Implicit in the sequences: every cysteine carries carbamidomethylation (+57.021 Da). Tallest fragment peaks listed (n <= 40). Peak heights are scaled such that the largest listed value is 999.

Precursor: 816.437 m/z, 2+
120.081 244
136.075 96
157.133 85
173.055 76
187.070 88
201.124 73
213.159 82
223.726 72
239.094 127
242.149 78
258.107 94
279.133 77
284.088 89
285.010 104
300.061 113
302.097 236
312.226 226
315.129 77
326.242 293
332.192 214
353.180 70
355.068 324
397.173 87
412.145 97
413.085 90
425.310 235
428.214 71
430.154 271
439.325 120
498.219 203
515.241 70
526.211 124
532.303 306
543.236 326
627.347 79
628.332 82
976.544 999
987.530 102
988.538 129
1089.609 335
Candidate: N[Deamidated]GEQILPSFISINAK
Match probability: 95%
PTMs: deamidation on N1; Molecular formula: C73H118N18O24; Monoisotopic mass: 1630.8566 Da; Explained intensity: 58%; Bond coverage: 7 of 14; Source protein: von Willebrand factor A domain-containing protein DDB_G0286969 (DDB_G0286969, C7G046); Position in protein: 9-23; Taxon: Dictyostelium discoideum; Order not fixed by the main ion series: N1-G2, P7-I10, S11-I12, N13-K15
Matched peaks: y3 332.192, y5 532.303, y9 976.544, y10 1089.609, b2 173.055, b3 302.097, b4 430.154, b5 543.236, y2-NH3 201.124, b3-H2O 284.088, b4-H2O 412.145, b5-NH3 526.211, a5 515.241, GE internal 187.070, QI internal 242.149, EQ internal 258.107, GEQ internal 315.129, GEQI internal 428.214, F immonium 120.081

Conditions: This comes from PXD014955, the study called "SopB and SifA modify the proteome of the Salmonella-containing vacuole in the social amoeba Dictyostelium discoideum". The study covers Dictyostelium discoideum and Salmonella enterica subsp. enterica serovar Typhimurium str. 14028S. Conditions of this sample: fraction: gel slice 2. Proteins were proteolysed with trypsin. Note that the data were acquired on Q Exactive with HCD fragmentation.